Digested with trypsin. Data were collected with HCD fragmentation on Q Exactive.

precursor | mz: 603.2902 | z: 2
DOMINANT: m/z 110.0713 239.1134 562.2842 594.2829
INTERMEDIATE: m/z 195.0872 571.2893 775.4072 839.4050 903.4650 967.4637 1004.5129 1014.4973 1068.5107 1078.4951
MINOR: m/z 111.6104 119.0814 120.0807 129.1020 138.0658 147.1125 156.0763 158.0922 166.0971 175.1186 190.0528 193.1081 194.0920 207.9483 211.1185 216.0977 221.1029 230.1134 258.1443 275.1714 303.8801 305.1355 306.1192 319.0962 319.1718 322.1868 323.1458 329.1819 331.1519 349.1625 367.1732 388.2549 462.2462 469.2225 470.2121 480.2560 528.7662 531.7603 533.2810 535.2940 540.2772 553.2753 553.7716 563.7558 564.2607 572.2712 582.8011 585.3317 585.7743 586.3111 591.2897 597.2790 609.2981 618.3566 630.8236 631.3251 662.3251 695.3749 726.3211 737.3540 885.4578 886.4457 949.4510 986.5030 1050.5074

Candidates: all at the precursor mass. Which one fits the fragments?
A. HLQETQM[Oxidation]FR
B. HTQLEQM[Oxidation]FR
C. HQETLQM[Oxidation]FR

HTQLEQM[Oxidation]FR, listed as B.

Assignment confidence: high, 99%
Assignments:
ion	m/z
immonium H	110.07
immonium F	120.08
y1-NH3	158.09
y1	175.12
a2	211.12
b2-H2O	221.10
internal TQ	230.11
b2	239.11
y2	322.19
b3-H2O	349.16
b3	367.17
b4-H2O	462.25
y3	469.22
b4	480.26
y4-CH4SO	533.28
p-CH4SO 2+	571.29
b5-H2O	591.29
p-H2O 2+	594.28
y4	597.28
b5	609.30
y5-CH4SO	662.33
y5	726.32
b6	737.35
y6-CH4SO	775.41
y6	839.41
y7-CH4SO	903.47
y7-H2O	949.45
y7	967.46
y8-CH4SO	1004.51
y8-H2O	1050.51
y8	1068.51